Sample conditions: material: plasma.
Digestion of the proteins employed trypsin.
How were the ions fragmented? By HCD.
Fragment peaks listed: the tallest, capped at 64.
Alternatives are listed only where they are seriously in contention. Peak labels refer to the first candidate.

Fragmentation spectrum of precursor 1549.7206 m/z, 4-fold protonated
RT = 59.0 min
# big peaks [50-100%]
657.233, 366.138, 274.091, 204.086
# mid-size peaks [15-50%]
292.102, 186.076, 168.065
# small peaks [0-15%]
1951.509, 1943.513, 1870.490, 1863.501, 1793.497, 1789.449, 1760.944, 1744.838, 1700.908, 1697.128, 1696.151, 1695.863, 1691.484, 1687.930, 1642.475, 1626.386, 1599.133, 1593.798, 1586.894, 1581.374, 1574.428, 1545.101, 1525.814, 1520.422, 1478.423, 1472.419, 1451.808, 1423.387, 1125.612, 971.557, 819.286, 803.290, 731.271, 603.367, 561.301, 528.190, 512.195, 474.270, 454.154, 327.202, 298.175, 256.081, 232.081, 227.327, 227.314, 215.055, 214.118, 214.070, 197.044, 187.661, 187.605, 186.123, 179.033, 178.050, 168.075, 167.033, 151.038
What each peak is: 603.367 [y5] | 214.118 [b2 +NV] | 327.202 [b3 +I] | 474.270 [b4 +F] | 561.301 [b5 +S] | 971.557 [b9] | 186.123 [a2] | 168.065 [ox HexNAc-2H2O] | 186.076 [ox HexNAc-H2O] | 204.086 [ox HexNAc] | 274.091 [ox NeuAc-H2O] | 292.102 [ox NeuAc] | 366.138 [ox HexHexNAc] | 512.195 [ox HexHexNAcFuc] | 528.190 [ox Hex2HexNAc] | 657.233 [ox HexHexNAcNeuAc] | 1125.612 [Y1(3+)] | 1687.930 [Y1(2+)] | 1760.944 [Y1+Fuc(2+)] | 1789.449 [Y2(2+)] | 1870.490 [Y3(2+)] | 1951.509 [Y4(2+)] | 298.175 [internal SPL]
Putative peptide: NVIFSPLSISTALAFLSLGAHNTTLTEILK with an N-glycan of about 3024 Da, composition not settled
Probability: 0.90
Other possibilities: none in contention
Measured neutral mass: 6194.853 Da